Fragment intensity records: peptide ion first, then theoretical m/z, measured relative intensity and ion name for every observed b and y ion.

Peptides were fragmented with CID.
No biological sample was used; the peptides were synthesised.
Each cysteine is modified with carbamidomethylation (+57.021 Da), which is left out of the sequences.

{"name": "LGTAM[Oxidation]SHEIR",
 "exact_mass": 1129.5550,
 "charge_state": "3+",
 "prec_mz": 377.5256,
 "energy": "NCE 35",
 "mz": [509.24,480.73,478.73,430.21,422.19,417.25,394.69,357.67,321.17,288.20,272.16,175.12,171.11],
 "intensity": [100,71,2,19,3,5,5,6,8,6,3,5,8],
 "assignment": ["y9²⁺","y8²⁺","b9²⁺","y7²⁺","b8²⁺","y3","y6²⁺","b7²⁺","y5²⁺","y2","b3","y1","b2"]}

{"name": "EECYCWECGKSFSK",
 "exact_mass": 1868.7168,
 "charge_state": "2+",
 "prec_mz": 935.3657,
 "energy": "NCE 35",
 "mz": [1723.62,1636.59,1611.64,1489.52,1451.61,1402.49,1288.54,1217.37,1128.51,1057.34,942.43,928.30,870.84,862.31,813.39,806.32,742.22,726.31,653.36,644.78,596.34,582.19,564.76,468.25,419.12,381.21],
 "intensity": [6,8,3,8,22,8,53,6,64,11,19,3,14,11,64,100,6,11,31,8,6,3,6,36,8,11],
 "assignment": ["b13","b12","y12","b11","y11","b10","y10","b8","y9","b7","y8","b6","y13²⁺","b13²⁺","y7","y12²⁺","b5","y11²⁺","y6","y10²⁺","y5","b4","y9²⁺","y4","b3","y3"]}

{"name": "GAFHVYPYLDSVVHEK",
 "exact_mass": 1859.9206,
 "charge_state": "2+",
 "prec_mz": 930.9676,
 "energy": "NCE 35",
 "mz": [1585.80,1448.74,1349.67,1186.61,1163.55,1089.56,1048.53,902.46,866.94,857.91,813.41,793.39,772.38,724.86,698.38,675.32,611.35,512.28,413.21],
 "intensity": [4,36,100,93,13,3,5,95,13,23,6,29,2,2,16,48,1,46,14],
 "assignment": ["y13","y12","y11","y10","b10","y9","b9","y15²⁺","y14²⁺","b15²⁺","y7","b14²⁺","b7","b13²⁺","y6","b6","y5","y4","y3"]}

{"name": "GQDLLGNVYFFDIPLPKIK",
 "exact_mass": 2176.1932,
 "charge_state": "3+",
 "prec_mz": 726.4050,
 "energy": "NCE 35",
 "mz": [996.56,939.05,882.51,825.97,808.57,797.42,740.43,695.48,690.90,584.30,527.28,485.34,414.20,301.11],
 "intensity": [70,21,59,100,1,8,1,6,4,1,10,1,5,5],
 "assignment": ["y17²⁺","y16²⁺","y15²⁺","y14²⁺","y7","b8","y12²⁺","y6","y11²⁺","b6","b5","y4","b4","b3"]}

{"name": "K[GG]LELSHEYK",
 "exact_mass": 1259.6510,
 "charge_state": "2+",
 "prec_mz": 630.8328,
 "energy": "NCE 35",
 "mz": [1114.55,1018.52,951.49,905.44,822.45,776.39,685.39,663.31,598.36,576.28,557.78,509.76,485.27,476.25,453.22,439.22,411.73,356.23,310.18,299.68],
 "intensity": [25,16,70,100,15,58,12,46,21,19,24,2,35,9,1,11,2,33,40,2],
 "assignment": ["b8","y8","b7","y7","b6","y6","b5","y5","b4","y4","b8²⁺","y8²⁺","b3","b7²⁺","y7²⁺","y3","b6²⁺","b2","y2","b4²⁺"]}

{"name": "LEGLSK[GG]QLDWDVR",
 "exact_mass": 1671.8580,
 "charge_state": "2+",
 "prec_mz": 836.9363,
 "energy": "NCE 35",
 "mz": [1498.75,1430.74,1399.69,1373.72,1284.66,1260.63,1173.60,1098.58,983.55,931.46,870.47,803.40,780.39,749.88,742.41,715.87,700.35,690.32,687.36,630.82,587.30,575.29,500.27,466.24,435.74,413.24,402.21,389.21,371.71,300.16,274.19,243.13],
 "intensity": [13,7,45,2,16,39,24,36,27,41,16,37,76,4,26,100,3,62,15,31,21,68,8,4,2,4,2,21,12,10,58,4],
 "assignment": ["b12","y11","b11","y10","b10","y9","y8","b9","b8","y7","b7","y6","y12²⁺","b12²⁺","b6","y11²⁺","b11²⁺","y5","y10²⁺","y9²⁺","y8²⁺","y4","b5","y7²⁺","b7²⁺","b4","y6²⁺","y3","b6²⁺","b3","y2","b2"]}

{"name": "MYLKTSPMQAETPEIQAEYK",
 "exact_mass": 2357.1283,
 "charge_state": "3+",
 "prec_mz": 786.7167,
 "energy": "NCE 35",
 "mz": [1381.65,1280.60,1278.62,1207.58,1151.56,1114.05,1080.52,1078.54,1032.52,1024.99,977.49,975.98,960.47,952.46,924.95,911.93,880.44,861.41,860.92,821.42,817.89,804.38,769.36,751.40,739.85,724.37,703.84,691.33,640.80,639.81,638.31,637.34,604.30,576.28,540.76,536.29,510.26,489.25,476.74,440.72,439.22,411.21,408.20,376.20,362.69,319.66,310.18,295.11,268.65,255.63],
 "intensity": [10,5,9,12,9,2,21,32,9,22,99,5,9,12,7,5,9,15,10,4,6,4,95,43,11,16,7,100,33,12,19,10,4,15,28,5,12,44,2,2,6,5,9,1,1,2,9,12,2,1],
 "assignment": ["b12","b11","y11","y10","b10","y19²⁺","b9","y9","y18²⁺","b18²⁺","y8","y17²⁺","b17²⁺","b8","b16²⁺","y16²⁺","y7","y15²⁺","b15²⁺","b7","y14²⁺","b14²⁺","y13²⁺","y6","b13²⁺","b6","y12²⁺","b12²⁺","b11²⁺","y11²⁺","y5","b5","y10²⁺","b10²⁺","b9²⁺","b4","y4","y8²⁺","b8²⁺","y7²⁺","y3","b7²⁺","b3","y6²⁺","b6²⁺","y5²⁺","y2","b2","b4²⁺","y4²⁺"]}

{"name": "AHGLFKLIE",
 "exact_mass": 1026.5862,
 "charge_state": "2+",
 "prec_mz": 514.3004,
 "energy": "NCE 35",
 "mz": [880.54,819.50,767.46,762.48,654.37,649.39,526.28,502.32,478.78,440.77,384.23,379.21,374.23,266.12,261.14,209.10,148.06],
 "intensity": [21,100,18,8,14,17,9,10,40,92,11,12,3,11,12,60,4],
 "assignment": ["b8","y7","b7","y6","b6","y5","b5","y4","y8²⁺","b8²⁺","b7²⁺","b4","y3","b3","y2","b2","y1"]}